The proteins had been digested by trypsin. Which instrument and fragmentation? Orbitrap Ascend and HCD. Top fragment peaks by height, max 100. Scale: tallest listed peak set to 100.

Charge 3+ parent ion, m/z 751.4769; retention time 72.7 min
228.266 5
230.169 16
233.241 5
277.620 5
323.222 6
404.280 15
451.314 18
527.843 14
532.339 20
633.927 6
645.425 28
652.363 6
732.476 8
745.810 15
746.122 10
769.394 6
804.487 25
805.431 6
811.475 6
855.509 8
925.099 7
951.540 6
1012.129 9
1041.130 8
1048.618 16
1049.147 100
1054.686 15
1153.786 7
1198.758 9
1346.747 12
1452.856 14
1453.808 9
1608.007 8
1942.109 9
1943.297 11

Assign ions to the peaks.
b1 404.280, y1 451.314, y4^2 527.843, b2 532.339, y6^2 633.927, b3 645.425, p-NH3^3 745.810, y11^2 925.099, y4 1054.686, b8 1198.758, y9 1608.007

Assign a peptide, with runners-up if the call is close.
(+304.21)-VQIPIMLVGNK(+304.21)K(+304.21)
How sure: 99%

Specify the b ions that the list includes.
b1, b2, b3 and b8.

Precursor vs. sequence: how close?
That is an error of -8.1 ppm, since the calculated m/z is 751.4830.